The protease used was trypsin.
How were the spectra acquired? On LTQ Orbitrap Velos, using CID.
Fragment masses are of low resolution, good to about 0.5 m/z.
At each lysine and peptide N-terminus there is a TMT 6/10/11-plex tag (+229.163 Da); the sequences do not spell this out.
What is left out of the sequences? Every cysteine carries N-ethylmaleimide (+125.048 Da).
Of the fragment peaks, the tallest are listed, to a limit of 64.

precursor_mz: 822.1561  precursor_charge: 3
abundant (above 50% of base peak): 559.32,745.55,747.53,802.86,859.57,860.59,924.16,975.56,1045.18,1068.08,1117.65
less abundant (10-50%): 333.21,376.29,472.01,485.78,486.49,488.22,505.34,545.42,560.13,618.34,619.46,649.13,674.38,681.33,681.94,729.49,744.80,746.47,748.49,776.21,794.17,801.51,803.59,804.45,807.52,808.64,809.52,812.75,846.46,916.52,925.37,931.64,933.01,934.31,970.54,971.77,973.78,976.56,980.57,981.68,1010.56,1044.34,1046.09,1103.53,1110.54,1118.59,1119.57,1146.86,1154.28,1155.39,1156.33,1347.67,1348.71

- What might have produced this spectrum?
  1. KVVGQFPFQDIELEK (0.99)

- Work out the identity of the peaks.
  376.29 y1+ | 485.78 b5++ | 488.22 y2-NH3+ or y6++ | 505.34 y2+ | 559.32 a1+ or b6++ | 618.34 y3+ | 619.46 y3+ M+1 | 674.38 y9++ | 681.33 b8++ | 729.49 y4-H2O+ | 745.55 b9++ | 747.53 y4+ | 748.49 y4+ M+1 | 794.17 b10-H2O++ | 802.86 b10++ | 859.57 b11++ | 860.59 y5+ | 924.16 b12++ | 970.54 b5+ | 975.56 y6+ | 976.56 y6+ M+1 | 980.57 b13++ | 1045.18 b14++ | 1103.53 y7+ | 1117.65 b6+ | 1118.59 b6+ M+1 | 1347.67 y9+ | 1348.71 y9+ M+1

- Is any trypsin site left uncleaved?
  1, namely after K1.

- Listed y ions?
  y1, y2, y3, y4, y5, y6, y7 and y9.

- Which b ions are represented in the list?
  b5, b6, b8, b9, b10, b11, b12, b13 and b14.

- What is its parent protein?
  Exocyst complex component 6B (Exoc6b, A6H5Z3), residues 466 to 480.